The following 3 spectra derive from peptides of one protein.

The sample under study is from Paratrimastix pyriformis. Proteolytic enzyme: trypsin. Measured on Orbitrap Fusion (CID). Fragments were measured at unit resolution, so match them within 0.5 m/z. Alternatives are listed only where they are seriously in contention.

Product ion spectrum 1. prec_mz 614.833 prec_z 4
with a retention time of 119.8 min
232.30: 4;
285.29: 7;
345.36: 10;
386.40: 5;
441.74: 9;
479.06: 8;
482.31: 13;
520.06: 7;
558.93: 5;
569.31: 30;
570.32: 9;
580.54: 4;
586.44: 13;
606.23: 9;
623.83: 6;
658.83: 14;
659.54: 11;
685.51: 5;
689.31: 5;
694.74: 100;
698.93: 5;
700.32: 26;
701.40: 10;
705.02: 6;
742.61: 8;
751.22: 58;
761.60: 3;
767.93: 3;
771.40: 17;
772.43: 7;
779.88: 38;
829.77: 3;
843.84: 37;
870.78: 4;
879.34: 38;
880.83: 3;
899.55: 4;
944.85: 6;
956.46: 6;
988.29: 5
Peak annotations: 285.29 [y5++], 345.36 [y3], 386.40 [y7++], 479.06 [y9++], 482.31 [y4], 558.93 [b7++], 569.31 [y5], 570.32 [y5 M+1], 606.23 [y12++], 658.83 [b9++], 685.51 [b10-H2O++], 694.74 [b10++], 700.32 [y6], 701.40 [y6 M+1], 742.61 [b18+++ or b11-NH3++], 751.22 [b11++], 771.40 [y7], 772.43 [y7 M+1], 779.88 [b12++], 843.84 [b13++], 879.34 [b14++], 899.55 [y8], 956.46 [y9], 988.29 [b16++]
Top hit: (+229.16)-LFRPFPEEAALGQAMSHIGR, probability 99%

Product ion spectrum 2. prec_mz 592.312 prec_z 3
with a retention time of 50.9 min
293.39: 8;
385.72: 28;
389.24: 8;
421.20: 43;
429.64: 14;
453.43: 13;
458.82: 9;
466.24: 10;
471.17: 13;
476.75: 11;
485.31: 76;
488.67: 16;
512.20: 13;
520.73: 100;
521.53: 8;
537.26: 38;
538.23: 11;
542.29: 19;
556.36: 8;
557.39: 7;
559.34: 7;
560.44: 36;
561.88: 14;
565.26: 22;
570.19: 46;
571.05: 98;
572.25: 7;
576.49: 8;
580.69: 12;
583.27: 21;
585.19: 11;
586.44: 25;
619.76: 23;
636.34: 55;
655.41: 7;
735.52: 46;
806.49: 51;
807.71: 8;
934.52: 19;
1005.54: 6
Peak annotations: 293.39 [b3++], 385.72 [b5++], 421.20 [b6++], 466.24 [y3], 485.31 [b7++], 520.73 [b8++], 537.26 [y4], 538.23 [y4 M+1], 560.44 [y10++], 570.19 [b9++], 585.19 [b3], 586.44 [p-H2O+++], 619.76 [b10++], 636.34 [y5], 735.52 [y6], 806.49 [y7], 934.52 [y8], 1005.54 [y9]
Top hit: (+229.16)-M(+15.99)AHANAQAVVAQYR, probability 99%

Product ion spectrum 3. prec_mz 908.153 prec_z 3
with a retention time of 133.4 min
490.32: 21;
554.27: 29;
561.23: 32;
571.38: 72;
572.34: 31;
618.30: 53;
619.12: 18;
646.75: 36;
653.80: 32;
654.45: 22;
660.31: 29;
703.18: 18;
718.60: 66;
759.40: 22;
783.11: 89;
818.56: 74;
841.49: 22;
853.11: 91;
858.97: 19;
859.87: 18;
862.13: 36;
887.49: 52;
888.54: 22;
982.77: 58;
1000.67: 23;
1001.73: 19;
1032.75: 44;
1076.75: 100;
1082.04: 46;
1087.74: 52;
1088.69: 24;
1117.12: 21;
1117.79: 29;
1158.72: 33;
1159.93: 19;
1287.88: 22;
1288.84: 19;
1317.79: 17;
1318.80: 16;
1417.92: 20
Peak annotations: 490.32 [y4], 554.27 [b8++], 561.23 [y5], 618.30 [b9++], 653.80 [b10++], 660.31 [y6], 718.60 [b11++], 759.40 [y7], 783.11 [b12++], 818.56 [b13++], 841.49 [b6], 853.11 [b14-H2O++], 862.13 [b14++], 887.49 [y8], 888.54 [y8 M+1], 982.77 [b16++], 1000.67 [y9], 1082.04 [b18++], 1087.74 [y10], 1088.69 [y10 M+1], 1117.12 [b19++], 1158.72 [y11], 1287.88 [y12], 1288.84 [y12 M+1]
Top hit: (+229.16)-LLAEGQHEQAEEASLQVVAMALR, probability 99%

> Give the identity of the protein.
GPI ethanolamine phosphate transferase 1 (PAPYR_3741, A0ABQ8UNJ2).

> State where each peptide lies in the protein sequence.
MAHANAQAVVAQYR (384-397), LFRPFPEEAALGQAMSHIGR (412-431), LLAEGQHEQAEEASLQVVAMALR (432-454).

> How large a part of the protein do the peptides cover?
Coverage: 57 of 946 residues, 6%.